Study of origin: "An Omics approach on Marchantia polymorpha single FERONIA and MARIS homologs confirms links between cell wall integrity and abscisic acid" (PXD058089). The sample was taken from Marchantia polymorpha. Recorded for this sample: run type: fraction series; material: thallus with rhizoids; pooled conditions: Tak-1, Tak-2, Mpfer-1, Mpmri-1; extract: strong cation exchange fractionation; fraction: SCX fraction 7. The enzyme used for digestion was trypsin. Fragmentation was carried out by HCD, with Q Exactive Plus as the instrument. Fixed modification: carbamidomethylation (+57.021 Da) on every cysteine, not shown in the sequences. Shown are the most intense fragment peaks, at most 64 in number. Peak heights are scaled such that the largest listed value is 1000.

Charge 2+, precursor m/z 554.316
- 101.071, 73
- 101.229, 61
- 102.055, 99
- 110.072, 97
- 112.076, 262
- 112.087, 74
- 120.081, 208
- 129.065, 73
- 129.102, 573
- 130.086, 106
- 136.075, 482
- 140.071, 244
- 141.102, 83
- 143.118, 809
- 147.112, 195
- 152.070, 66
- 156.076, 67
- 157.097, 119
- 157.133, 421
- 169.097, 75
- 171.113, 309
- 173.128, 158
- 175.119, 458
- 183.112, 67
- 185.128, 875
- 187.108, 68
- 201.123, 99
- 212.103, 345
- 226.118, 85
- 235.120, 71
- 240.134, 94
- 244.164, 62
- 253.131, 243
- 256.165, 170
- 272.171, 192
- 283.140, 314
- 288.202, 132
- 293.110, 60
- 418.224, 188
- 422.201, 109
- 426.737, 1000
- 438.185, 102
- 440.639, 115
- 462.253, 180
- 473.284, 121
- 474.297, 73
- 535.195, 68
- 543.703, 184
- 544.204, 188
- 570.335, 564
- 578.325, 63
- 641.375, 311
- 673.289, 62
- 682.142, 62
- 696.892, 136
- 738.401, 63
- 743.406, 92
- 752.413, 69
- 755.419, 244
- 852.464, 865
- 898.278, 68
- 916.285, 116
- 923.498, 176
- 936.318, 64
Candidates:
  ALAPNAPNALR 99%
Molecular formula: C48H82N16O14
Theoretical neutral mass: 1106.6196 Da
Explained intensity: 50%
Bonds covered: 8 of 10
Protein match: Fe2OG dioxygenase domain-containing protein (Mp_1g11700, A0AAF6AP35)
Protein's organism: Marchantia polymorpha
Neutral mass: 1106.617 Da
Stretches of unproven order: A1-L2, N8-A9
Ion assignments: 426.737 is y8^2; 185.128 is b2; 852.464 is y8; 570.335 is y5; 175.119 is y1; 157.133 is a2; 212.103 is PN internal; 283.140 is APN internal; 641.375 is y6; 755.419 is y7; 418.224 is y8-NH3^2; 462.253 is y9^2; 923.498 is y9; 256.165 is b3; 288.202 is y2; 473.284 is y4; 141.102 is AP-CO internal; 169.097 is AP internal; 112.087 is Imm-R-NH3